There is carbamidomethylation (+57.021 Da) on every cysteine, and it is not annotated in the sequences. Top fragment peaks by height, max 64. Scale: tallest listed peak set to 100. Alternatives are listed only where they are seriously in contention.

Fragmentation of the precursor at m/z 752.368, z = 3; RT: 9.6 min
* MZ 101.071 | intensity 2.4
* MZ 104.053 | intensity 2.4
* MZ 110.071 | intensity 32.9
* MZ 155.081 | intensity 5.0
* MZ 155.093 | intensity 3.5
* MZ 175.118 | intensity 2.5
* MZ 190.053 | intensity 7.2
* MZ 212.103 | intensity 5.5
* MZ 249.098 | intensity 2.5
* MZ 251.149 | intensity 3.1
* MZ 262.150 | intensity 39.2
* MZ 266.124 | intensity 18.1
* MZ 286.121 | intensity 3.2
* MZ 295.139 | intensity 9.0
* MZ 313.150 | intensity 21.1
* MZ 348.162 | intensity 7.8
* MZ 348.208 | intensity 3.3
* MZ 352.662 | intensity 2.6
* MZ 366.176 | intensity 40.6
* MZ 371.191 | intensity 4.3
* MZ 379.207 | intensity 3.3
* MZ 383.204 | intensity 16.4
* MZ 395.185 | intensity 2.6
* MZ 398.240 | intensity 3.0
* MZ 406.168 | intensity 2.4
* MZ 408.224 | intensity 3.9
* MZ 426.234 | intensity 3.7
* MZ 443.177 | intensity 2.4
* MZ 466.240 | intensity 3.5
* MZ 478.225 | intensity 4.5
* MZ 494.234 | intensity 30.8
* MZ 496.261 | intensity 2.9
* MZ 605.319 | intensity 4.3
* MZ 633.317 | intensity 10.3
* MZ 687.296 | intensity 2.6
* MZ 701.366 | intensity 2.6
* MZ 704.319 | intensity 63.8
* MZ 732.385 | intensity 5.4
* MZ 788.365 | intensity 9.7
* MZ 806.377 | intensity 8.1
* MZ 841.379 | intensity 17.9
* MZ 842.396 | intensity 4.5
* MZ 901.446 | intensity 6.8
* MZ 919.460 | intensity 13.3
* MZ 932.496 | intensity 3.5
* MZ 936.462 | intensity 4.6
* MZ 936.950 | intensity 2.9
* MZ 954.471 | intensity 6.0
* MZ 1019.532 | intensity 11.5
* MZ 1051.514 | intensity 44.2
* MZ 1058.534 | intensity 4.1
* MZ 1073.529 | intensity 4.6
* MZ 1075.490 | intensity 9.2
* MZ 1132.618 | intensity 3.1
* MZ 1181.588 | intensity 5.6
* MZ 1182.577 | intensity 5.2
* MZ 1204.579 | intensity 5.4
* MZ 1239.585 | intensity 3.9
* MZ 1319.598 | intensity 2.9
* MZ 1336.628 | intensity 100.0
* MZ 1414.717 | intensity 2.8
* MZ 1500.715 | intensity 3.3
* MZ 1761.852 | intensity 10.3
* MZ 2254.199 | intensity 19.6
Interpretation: DLHQPNTIPGMPLHPETDSR 0.99
Modifications: none
Elemental formula: C96H151N29O32S
Calculated monoisotopic mass: 2254.0801 Da
Bonds covered: 13 of 19
Measured neutral mass: 2254.082 Da
Order not shown by the fragments: D1-H3, P5-T7, P15-E16, T17-D18
Matched peaks: 175.118 -> y1 | 262.150 -> y2 | 478.225 -> y4 | 704.319 -> y6 | 352.662 -> y6 2+ | 841.379 -> y7 | 954.471 -> y8 | 1051.514 -> y9 | 1239.585 -> y11 | 1336.628 -> y12 | 1761.852 -> y16 | 366.176 -> b3 | 494.234 -> b4 | 806.377 -> b7 | 919.460 -> b8 | 1073.529 -> b10 | 1204.579 -> b11 | 1414.717 -> b13 | 687.296 -> y6-NH3 | 1319.598 -> y12-NH3 | 936.950 -> y17-NH3 2+ | 348.162 -> b3-H2O | 788.365 -> b7-H2O | 901.446 -> b8-H2O | 466.240 -> a4 | 155.081 -> int. PG | 212.103 -> int. PN | 251.149 -> int. LH | 266.124 -> int. HQ | 286.121 -> int. PGM | 295.139 -> int. PNT-H2O | 313.150 -> int. PNT | 379.207 -> int. LHQ | 426.234 -> int. PNTI | 443.177 -> int. PETD | 496.261 -> int. PGMPL | 633.317 -> int. PGMPLH | 101.071 -> imm(Q) | 104.053 -> imm(M) | 110.071 -> imm(H)

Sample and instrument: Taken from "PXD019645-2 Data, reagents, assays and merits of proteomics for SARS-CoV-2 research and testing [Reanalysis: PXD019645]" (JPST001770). Enzyme used for proteolysis: trypsin. Spectrometer: Orbitrap Fusion Lumos.